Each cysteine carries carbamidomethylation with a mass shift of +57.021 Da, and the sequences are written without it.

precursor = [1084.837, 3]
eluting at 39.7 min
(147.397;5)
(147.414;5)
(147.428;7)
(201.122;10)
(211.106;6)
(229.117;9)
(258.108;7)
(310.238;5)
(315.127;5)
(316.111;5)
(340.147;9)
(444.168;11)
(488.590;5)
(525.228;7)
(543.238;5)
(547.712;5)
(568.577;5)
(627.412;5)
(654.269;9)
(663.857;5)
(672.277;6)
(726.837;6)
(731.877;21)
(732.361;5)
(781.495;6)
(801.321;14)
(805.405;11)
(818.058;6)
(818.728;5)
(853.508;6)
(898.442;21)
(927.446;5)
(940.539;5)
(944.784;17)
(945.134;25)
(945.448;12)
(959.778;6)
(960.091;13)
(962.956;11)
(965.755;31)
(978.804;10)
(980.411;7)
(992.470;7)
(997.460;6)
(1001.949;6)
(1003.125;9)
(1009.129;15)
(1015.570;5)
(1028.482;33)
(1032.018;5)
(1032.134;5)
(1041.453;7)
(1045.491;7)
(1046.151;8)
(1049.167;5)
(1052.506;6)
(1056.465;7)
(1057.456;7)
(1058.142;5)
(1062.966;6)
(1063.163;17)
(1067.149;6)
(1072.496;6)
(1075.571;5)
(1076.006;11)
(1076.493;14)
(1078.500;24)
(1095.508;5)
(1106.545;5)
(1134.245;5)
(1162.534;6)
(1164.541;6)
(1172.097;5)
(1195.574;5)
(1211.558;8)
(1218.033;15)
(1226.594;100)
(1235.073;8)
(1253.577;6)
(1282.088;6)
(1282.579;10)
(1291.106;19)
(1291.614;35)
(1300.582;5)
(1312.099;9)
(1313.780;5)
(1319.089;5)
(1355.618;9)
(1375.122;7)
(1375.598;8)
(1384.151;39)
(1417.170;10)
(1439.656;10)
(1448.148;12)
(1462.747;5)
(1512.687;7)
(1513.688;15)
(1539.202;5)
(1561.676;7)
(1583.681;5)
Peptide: EVEQGEEPWIMEGEFPCQHSPEPAKAIK
Est. probability: 0.99
Calculated mass: 3251.4904 Da | Explained intensity: 50% | Bonds covered: 14 of 27 | Observed mass: 3251.489 Da | Residues the ladder does not order: E1-V2, P8-I10, G13-E14, P16-H19, P21-E22, P23-K28
Peak assignments:
mz,ion
201.122,a2+
211.106,b2-H2O+
229.117,b2+
258.108,internal EQ
315.127,internal EQG
316.111,internal GEE
340.147,b3-H2O+
444.168,internal EQGE
525.228,b5-H2O+
543.238,b5+
627.412,y6+
654.269,b6-H2O+
672.277,b6+
731.877,y13++
801.321,b7+
805.405,y14++
853.508,y8+
898.442,y16++
940.539,y9+
962.956,y17++
1028.482,y18++
1076.006,y19-H2O++
1076.493,y19-NH3++
1226.594,y21++
1282.088,y22-H2O++
1282.579,y22-NH3++
1291.106,y22++
1291.614,y22++ iso1
1355.618,y23++
1375.122,y24-H2O++
1375.598,y24-NH3++
1384.151,y24++
1439.656,y25-NH3++
1448.148,y25++
1462.747,y13+
1512.687,y26++

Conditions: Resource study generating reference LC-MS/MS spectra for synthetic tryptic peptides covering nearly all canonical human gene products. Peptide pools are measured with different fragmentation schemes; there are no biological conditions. Sample details: run type: standard. Note that fragmentation was by HCD. Sample: chemically synthesised peptides.